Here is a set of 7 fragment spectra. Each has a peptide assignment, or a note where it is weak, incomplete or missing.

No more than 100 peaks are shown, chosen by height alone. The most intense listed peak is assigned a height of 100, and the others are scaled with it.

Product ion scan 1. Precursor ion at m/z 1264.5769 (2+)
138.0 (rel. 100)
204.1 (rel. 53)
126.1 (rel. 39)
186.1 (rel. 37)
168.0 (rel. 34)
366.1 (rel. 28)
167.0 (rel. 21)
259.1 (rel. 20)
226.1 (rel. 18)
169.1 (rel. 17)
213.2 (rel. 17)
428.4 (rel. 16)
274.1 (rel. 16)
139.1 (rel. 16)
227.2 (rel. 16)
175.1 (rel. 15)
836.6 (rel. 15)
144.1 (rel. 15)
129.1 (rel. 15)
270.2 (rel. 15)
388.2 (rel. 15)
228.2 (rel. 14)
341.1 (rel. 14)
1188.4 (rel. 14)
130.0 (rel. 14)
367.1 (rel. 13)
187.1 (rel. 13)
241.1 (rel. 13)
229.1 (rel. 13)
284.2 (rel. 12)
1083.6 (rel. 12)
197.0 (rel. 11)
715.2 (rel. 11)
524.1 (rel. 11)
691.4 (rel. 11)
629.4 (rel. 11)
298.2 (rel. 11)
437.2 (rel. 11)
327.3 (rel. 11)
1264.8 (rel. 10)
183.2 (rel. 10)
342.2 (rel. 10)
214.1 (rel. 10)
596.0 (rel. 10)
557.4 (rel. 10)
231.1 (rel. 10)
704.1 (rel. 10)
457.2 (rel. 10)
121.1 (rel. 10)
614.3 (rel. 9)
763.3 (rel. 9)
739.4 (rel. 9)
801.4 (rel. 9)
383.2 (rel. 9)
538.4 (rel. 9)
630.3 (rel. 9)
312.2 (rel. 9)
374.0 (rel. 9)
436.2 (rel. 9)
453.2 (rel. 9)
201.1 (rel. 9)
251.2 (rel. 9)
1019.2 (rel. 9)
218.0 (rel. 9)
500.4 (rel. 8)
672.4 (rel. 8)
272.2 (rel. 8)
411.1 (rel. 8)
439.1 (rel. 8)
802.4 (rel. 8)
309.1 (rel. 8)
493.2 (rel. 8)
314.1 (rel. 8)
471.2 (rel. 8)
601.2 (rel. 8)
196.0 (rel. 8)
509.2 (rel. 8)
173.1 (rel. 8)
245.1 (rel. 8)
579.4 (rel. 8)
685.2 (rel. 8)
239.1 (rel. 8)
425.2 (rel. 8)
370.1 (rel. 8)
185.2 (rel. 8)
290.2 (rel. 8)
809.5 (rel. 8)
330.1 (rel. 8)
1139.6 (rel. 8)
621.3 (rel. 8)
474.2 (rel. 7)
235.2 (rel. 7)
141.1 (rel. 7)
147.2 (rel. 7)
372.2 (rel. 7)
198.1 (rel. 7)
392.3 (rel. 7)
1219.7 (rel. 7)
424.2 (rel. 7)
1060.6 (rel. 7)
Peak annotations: none made
Candidate sequences: not identified

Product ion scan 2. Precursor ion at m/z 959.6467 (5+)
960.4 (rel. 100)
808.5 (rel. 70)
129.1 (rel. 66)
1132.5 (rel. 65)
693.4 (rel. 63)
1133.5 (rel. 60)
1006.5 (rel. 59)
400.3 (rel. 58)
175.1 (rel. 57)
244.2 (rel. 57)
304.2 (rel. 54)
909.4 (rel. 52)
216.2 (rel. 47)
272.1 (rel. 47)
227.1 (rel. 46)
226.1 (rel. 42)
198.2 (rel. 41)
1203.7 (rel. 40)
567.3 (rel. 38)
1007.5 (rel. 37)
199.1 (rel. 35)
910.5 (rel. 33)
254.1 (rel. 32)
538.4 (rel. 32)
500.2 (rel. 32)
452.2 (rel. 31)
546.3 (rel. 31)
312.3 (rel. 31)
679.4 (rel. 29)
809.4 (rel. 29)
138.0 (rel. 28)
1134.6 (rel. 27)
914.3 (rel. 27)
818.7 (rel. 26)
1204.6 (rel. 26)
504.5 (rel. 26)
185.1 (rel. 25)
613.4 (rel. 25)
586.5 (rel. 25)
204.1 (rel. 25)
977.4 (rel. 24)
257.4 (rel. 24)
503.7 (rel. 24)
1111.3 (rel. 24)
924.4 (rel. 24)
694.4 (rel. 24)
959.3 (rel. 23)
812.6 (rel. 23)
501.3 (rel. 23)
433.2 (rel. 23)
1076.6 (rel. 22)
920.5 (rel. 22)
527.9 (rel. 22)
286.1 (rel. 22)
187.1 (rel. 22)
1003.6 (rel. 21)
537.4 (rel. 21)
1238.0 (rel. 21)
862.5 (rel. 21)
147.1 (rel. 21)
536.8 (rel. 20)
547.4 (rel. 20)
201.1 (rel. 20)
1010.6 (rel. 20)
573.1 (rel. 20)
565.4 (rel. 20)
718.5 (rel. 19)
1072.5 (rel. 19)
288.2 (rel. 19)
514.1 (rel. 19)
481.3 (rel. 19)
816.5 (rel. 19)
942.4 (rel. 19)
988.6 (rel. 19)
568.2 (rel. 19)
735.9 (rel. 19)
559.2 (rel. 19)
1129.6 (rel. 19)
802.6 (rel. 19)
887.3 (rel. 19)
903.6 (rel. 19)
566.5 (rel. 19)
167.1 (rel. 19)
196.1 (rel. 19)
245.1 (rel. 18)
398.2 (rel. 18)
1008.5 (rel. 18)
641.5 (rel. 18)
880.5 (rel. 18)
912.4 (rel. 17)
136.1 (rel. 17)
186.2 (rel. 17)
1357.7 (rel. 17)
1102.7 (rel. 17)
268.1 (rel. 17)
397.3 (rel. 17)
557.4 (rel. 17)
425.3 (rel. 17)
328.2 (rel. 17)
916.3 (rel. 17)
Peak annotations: none made
Candidate sequences: none found

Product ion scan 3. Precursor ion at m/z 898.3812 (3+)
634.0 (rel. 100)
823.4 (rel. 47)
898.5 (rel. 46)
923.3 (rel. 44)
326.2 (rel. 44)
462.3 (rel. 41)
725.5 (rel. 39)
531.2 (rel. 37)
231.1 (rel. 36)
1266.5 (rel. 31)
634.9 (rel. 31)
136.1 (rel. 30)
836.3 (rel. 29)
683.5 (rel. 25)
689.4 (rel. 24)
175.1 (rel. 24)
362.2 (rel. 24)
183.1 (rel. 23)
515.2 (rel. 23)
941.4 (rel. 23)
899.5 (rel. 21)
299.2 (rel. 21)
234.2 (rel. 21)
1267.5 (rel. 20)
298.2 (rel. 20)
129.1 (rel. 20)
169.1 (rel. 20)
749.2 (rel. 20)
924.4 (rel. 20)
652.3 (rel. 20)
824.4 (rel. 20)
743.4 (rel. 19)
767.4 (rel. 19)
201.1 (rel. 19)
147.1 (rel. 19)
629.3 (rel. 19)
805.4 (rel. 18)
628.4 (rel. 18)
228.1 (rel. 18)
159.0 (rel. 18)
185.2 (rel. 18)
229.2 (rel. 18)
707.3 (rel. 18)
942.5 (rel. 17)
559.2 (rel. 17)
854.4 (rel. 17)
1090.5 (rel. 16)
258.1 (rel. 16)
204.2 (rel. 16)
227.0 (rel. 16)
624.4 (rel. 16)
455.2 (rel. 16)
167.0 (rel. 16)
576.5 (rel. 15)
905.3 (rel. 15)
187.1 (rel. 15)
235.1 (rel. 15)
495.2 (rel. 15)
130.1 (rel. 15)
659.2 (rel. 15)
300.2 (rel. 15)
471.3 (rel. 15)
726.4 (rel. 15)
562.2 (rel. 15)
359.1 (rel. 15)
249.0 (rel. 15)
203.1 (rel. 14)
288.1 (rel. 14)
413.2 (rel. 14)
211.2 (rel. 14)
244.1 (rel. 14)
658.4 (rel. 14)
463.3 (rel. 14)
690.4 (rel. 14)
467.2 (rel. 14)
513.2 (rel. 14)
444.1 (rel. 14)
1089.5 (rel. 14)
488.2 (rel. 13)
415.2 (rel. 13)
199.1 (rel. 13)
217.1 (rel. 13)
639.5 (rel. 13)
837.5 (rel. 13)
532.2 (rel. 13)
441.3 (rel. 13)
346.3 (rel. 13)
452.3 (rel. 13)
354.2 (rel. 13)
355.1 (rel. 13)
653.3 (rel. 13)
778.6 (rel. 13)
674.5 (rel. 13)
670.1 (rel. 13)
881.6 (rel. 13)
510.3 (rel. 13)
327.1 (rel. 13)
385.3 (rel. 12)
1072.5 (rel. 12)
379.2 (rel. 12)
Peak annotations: 129.1 y_1-H2O; 147.1 y_1; 217.1 y_2-NH3; 234.2 y_2; 258.1 b_4 2+; 462.3 y_4; 463.3 y_4 iso1; 471.3 b_8 2+; 515.2 b_4; 531.2 y_5-H3PO4; 532.2 y_5-H3PO4 iso1; 576.5 b_10 2+; 628.4 y_6-H3PO4; 629.3 y_5; 634.0 b_11 2+; 652.3 b_5; 683.5 b_12 2+; 725.5 y_7-H3PO4; 767.4 b_6; 823.4 y_7; 824.4 y_7 iso1; 836.3 b_7-H2O; 837.5 b_7-H2O iso1; 854.4 b_7; 923.3 b_8-H2O; 924.4 b_8-H2O iso1; 941.4 b_8; 942.5 b_8 iso1; 1266.5 b_11; 1267.5 b_11 iso1
Candidate sequences:
* DFDHHDSSPLDVFTEQPPS[Phospho]PMSK, almost certain, 99%
Mods: phosphorylation on S19; Elemental formula: C114H166N29O43PS; Explained intensity: 39%; Bonds covered: 13 of 22; Source protein: Transmembrane protein 131 (Tmem131, O70472); Organism: Mus musculus

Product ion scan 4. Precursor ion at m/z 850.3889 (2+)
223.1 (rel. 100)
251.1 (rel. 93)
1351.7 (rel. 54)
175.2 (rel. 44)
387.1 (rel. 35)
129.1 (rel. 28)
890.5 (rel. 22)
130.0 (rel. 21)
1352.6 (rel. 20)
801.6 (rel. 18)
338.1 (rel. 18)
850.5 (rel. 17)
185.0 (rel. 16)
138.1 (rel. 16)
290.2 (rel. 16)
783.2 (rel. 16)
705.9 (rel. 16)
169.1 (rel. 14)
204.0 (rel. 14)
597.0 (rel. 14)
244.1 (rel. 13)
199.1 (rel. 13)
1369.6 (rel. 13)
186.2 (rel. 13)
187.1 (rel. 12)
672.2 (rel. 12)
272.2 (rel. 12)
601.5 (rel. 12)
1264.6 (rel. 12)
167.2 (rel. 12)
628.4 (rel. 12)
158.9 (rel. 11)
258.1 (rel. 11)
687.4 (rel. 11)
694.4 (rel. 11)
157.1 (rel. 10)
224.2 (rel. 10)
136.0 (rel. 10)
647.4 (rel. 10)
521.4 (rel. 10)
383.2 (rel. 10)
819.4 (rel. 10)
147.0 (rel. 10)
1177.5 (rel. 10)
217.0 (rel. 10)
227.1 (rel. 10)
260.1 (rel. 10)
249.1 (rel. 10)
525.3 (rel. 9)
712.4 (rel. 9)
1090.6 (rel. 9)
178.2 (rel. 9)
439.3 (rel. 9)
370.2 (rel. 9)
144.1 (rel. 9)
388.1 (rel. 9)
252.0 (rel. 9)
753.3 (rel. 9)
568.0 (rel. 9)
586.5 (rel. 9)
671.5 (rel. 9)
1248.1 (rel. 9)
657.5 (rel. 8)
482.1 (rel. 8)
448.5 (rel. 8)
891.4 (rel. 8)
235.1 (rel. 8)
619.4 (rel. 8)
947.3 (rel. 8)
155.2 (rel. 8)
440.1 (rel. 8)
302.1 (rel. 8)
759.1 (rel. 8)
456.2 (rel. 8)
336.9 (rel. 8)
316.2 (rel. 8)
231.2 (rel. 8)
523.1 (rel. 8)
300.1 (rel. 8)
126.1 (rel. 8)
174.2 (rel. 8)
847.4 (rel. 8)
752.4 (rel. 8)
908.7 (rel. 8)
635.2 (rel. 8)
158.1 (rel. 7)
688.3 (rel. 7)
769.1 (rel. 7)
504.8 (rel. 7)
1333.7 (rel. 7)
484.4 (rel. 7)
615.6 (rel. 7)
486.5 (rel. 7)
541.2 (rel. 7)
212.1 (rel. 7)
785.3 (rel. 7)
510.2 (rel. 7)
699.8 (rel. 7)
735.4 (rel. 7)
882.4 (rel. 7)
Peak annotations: 136.0 immonium Y; 157.1 y_1-H2O; 175.2 y_1; 223.1 a_2; 251.1 b_2; 290.2 y_2; 338.1 b_3; 370.2 y_3-NH3; 387.1 y_3; 388.1 y_3 iso1; 456.2 y_4-H3PO4; 694.4 b_7-H2O; 712.4 b_7; 783.2 b_8; 801.6 precursor-H3PO4 2+; 819.4 y_7-H3PO4; 890.5 y_8-H3PO4; 891.4 y_8-H3PO4 iso1; 1090.6 y_10-H3PO4; 1177.5 y_11-H3PO4; 1264.6 y_12-H3PO4; 1351.7 y_13-H3PO4; 1352.6 y_13-H3PO4 iso1
Candidate sequences:
* HLSSSTVAISYS[Phospho]PDR, highly likely, 90%
* HLSSSTVAIS[Phospho]YSPDR, less likely, 10%
Mods: phosphorylation on S12; Elemental formula: C69H111N20O28P; Explained intensity: 42%; Bonds covered: 7 of 14; Source protein: MAP7 domain-containing protein 2 (Map7d2, A2AG50); Organism: Mus musculus

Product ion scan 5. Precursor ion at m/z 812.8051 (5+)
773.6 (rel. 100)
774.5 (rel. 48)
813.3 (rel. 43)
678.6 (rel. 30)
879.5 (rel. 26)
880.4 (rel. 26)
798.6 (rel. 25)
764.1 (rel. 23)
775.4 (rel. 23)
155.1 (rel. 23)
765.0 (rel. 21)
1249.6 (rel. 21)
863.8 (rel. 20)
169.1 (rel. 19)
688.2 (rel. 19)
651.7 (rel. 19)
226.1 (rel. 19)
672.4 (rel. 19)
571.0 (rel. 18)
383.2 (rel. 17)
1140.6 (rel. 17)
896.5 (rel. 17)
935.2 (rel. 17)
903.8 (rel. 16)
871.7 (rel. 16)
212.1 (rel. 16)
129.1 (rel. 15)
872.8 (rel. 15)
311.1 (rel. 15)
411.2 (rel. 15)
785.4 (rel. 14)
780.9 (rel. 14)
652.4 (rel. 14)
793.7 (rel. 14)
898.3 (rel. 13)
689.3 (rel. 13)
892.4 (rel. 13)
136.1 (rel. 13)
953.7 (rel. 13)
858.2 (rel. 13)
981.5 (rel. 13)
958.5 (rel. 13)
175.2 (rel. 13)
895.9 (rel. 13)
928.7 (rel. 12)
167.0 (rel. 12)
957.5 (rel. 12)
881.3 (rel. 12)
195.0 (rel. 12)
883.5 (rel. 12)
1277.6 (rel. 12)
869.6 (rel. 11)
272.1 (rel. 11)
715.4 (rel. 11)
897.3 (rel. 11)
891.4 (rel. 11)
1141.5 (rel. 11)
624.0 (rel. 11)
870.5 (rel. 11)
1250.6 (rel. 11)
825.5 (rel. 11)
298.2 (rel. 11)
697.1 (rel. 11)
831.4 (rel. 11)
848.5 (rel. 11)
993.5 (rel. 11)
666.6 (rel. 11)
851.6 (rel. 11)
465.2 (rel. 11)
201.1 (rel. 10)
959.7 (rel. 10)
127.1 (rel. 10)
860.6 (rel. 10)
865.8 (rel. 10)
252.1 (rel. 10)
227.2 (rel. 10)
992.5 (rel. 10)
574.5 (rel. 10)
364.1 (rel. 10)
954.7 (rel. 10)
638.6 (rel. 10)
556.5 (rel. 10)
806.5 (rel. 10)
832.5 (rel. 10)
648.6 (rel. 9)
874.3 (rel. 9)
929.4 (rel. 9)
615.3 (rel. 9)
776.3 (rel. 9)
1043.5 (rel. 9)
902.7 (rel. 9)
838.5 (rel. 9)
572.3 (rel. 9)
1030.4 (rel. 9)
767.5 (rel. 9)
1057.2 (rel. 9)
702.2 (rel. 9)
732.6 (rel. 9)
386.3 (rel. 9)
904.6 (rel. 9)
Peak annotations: none made
Candidate sequences: none found

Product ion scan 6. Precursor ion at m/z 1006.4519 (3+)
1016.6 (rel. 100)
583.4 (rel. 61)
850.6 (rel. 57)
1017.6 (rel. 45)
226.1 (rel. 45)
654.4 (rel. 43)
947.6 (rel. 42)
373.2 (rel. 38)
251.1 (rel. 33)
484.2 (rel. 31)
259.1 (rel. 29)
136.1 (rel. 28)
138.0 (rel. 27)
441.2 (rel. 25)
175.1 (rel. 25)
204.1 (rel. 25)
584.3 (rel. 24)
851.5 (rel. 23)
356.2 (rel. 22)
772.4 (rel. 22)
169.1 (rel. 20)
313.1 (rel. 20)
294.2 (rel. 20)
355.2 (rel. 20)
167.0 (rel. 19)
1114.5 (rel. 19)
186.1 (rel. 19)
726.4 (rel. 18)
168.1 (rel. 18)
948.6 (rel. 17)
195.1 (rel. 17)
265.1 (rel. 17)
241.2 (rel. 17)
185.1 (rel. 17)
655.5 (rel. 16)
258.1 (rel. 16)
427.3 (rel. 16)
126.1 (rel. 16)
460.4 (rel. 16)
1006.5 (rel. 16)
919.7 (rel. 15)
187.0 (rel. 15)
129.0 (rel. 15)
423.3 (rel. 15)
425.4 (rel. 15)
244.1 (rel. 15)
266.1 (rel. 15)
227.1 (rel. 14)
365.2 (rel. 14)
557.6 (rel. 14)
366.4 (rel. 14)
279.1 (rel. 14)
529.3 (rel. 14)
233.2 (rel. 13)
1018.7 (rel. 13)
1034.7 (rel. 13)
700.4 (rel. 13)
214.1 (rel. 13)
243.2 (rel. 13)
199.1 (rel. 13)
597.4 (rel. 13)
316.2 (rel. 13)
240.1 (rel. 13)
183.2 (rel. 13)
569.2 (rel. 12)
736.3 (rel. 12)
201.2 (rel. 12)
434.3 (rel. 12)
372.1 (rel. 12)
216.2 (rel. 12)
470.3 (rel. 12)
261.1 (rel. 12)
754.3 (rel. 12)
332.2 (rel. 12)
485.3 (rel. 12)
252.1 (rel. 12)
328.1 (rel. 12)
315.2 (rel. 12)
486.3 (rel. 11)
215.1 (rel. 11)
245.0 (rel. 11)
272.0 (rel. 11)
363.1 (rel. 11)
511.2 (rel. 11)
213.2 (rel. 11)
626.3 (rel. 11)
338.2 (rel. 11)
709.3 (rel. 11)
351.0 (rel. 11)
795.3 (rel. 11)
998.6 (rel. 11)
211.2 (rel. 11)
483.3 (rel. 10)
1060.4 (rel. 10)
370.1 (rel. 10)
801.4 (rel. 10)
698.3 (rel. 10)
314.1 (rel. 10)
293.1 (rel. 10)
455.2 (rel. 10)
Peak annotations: 175.1 y_1; 233.2 a_2; 259.1 y_2-NH3; 261.1 b_2; 332.2 b_3; 356.2 y_3-NH3; 373.2 y_3; 529.3 a_5; 583.4 y_5; 584.3 y_5 iso1; 626.3 b_6-H2O; 654.4 y_6; 655.5 y_6 iso1; 772.4 b_7; 850.6 y_8; 851.5 y_8 iso1; 1016.6 y_10-H3PO4; 1114.5 y_10
Candidate sequences:
* EMAPQSQPQEELEMGSMPS[Phospho]PVAPLPTR, highly likely, 90%
Mods: phosphorylation on S19; Elemental formula: C124H202N33O46PS3; Explained intensity: 29%; Bonds covered: 9 of 26; Source protein: Potassium voltage-gated channel subfamily B member 1 (Kcnb1, Q03717); Organism: Mus musculus

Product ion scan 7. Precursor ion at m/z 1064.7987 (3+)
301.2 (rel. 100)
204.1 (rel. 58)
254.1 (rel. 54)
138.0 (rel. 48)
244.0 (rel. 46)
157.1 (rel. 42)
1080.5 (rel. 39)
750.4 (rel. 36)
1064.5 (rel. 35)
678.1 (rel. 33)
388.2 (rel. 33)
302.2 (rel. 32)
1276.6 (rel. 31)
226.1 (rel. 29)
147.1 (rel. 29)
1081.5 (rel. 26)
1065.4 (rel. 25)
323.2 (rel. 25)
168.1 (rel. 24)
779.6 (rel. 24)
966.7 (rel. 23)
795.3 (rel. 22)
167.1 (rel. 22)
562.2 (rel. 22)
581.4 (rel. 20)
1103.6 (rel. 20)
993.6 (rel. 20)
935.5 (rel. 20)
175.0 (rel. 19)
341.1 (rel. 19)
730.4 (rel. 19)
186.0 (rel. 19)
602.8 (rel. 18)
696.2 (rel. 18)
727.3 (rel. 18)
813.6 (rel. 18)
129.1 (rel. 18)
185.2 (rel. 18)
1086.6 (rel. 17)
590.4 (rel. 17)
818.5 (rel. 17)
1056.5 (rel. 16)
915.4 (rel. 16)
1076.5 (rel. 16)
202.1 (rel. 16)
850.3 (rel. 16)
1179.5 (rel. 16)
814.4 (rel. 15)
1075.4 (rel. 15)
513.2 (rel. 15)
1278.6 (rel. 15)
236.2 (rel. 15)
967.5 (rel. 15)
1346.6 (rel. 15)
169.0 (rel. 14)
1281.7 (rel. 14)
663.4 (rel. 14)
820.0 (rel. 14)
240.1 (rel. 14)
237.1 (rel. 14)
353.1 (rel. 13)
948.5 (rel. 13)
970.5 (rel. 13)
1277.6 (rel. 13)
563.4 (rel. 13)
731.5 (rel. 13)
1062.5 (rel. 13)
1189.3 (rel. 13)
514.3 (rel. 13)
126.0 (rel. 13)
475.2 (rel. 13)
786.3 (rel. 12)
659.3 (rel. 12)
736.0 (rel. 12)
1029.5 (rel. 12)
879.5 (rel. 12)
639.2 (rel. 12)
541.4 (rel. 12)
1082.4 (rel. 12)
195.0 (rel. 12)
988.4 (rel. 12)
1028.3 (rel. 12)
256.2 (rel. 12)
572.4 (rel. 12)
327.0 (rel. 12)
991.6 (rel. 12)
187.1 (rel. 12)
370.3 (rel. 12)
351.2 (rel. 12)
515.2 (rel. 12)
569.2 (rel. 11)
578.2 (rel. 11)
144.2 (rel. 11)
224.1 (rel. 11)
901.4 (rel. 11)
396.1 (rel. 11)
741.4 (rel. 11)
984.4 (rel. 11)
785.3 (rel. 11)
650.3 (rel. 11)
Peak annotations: none made
Candidate sequences: no peptide assigned

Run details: The sample was obtained from Mus musculus. Mass spectrometer: Orbitrap Fusion Lumos. Fragment tolerance: 0.5 m/z.